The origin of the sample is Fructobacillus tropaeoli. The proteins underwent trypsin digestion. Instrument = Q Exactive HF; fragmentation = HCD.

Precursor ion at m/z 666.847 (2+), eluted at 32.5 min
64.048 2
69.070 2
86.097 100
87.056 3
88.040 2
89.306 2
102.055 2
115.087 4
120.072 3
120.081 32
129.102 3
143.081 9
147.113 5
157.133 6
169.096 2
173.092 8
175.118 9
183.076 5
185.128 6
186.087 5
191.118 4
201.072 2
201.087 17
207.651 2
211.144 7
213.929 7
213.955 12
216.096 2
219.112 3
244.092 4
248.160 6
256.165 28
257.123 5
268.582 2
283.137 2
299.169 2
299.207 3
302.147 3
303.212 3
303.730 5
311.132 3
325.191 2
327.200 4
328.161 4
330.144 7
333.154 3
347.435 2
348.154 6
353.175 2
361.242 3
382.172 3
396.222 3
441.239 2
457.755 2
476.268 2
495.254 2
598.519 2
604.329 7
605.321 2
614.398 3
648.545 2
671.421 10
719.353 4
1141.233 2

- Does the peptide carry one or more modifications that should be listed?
  No, none.

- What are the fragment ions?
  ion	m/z
L/I immonium	86.097
N immonium	87.056
a1	102.055
F immonium	120.081
a2	173.092
y1	175.118
b2-H2O	183.076
AN internal	186.087
AF-CO internal	191.118
b2	201.087
NE-CO internal	216.096
AF internal	219.112
NE internal	244.092
y2	303.212
b3-H2O	330.144
FAN internal	333.154
b3	348.154
y8 2+	457.755
y5	614.398
y6	671.421

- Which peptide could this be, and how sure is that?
  EAFANEGPTLKR, 98%

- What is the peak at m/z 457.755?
  m/z 457.755, ion y8 2+, the last 8 residues (NEGPTLKR), charge 2+.

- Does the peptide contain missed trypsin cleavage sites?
  Yes, 1; the enzyme did not cut after K11.

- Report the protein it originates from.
  Large ribosomal subunit protein uL22 (rplV, A0A3F3H3R2), residues 78 to 89.